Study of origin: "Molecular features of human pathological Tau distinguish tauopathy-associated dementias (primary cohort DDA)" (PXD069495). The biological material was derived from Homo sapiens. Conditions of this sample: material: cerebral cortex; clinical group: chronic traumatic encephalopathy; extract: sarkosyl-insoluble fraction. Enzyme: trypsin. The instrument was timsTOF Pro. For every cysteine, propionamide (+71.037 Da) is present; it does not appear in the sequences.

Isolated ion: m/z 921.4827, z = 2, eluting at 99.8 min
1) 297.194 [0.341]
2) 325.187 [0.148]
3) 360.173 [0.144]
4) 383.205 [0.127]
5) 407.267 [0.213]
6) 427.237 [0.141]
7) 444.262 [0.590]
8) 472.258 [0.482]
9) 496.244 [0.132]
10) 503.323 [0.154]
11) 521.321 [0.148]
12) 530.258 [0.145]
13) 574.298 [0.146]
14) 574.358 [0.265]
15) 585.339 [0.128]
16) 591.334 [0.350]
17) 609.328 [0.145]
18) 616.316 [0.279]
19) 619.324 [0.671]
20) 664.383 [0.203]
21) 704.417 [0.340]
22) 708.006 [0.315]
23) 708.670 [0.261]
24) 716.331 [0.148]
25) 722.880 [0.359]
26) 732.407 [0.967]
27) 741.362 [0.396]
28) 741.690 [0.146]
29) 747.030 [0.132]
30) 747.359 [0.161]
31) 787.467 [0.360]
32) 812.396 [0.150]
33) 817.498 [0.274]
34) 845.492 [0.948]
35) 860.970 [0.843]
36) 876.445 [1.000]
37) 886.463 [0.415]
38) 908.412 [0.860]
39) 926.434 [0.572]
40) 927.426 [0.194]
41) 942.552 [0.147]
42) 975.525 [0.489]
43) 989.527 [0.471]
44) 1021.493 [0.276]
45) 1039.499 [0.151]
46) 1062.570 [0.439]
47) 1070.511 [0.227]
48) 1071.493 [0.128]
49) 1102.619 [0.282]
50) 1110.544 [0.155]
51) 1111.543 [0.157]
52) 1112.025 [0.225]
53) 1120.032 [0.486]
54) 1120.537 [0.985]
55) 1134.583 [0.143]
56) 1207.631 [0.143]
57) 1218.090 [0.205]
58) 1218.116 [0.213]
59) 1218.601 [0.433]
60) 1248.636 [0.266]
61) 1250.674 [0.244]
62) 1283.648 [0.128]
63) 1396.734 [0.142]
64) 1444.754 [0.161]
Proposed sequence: GPGLFFILP(ox)CTDSFIK
Estimated probability: 35%
Assigned peaks: {"a4": 297.194, "b4": 325.187, "y3": 407.267, "a5": 444.262, "b5": 472.258, "a6": 591.334, "y5": 609.328, "b6": 619.324, "a7": 704.417, "b7": 732.407, "a8": 817.498, "b8": 845.492, "y9": 1110.544, "y9+i": 1111.543}